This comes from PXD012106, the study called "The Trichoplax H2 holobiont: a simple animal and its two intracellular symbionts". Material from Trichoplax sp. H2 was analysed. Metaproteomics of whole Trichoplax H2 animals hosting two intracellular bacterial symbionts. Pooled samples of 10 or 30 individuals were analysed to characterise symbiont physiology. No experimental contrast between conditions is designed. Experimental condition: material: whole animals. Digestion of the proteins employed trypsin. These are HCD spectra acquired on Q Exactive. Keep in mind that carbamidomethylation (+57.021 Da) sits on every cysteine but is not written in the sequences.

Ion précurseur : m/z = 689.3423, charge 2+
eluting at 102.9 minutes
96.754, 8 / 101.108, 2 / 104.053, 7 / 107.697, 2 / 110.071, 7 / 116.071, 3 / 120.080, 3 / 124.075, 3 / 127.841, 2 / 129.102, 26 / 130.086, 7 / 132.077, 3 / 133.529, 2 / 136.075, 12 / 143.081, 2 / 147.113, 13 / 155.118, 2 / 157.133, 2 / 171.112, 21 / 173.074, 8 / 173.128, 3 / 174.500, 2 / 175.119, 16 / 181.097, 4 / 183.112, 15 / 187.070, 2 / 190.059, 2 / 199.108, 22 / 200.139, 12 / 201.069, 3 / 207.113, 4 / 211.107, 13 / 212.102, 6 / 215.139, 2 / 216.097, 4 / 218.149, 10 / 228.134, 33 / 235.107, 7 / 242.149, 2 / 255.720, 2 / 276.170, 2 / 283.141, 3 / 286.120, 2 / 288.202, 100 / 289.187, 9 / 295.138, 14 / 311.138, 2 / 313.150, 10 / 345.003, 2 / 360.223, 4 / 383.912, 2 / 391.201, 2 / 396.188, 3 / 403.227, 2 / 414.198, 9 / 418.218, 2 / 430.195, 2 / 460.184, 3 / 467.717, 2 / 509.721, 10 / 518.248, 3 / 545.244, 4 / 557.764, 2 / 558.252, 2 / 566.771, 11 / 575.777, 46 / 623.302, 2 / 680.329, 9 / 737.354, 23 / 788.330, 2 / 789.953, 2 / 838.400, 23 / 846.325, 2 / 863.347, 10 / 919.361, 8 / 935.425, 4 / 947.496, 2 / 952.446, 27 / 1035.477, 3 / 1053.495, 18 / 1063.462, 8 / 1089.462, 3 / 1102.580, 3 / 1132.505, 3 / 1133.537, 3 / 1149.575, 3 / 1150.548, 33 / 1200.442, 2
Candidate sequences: {"INPTNTGGGYDIR": "firm, 99%"}
Precursor mass error: +1.2 ppm; Backbone bonds with an ion: 9 of 12; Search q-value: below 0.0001; From protein: mitogen-activated protein kinase kinase (TRIADDRAFT_21026, B3RMU0); Position in protein: 179-191; Observed mass: 1376.670 Da
Interpreted peaks: {"y1": 175.119, "y2": 288.202, "y3": 403.227, "y6": 680.329, "y7": 737.354, "y8": 838.400, "y9": 952.446, "y10": 1053.495, "y11": 1150.548, "y11^2": 575.777, "b2": 228.134, "y9-17": 935.425, "y9-18^2": 467.717, "y10-18": 1035.477, "y10-18^2": 518.248, "y11-18^2": 566.771, "b2-17": 211.107, "a2": 200.139, "int(PT-28)": 171.112, "int(PT-18)": 181.097, "int(PT)": 199.108, "int(NP)": 212.102, "int(TN)": 216.097, "int(NPT-18)": 295.138, "int(NPT)": 313.150, "int(PTNT)": 414.198, "imm Y": 136.075}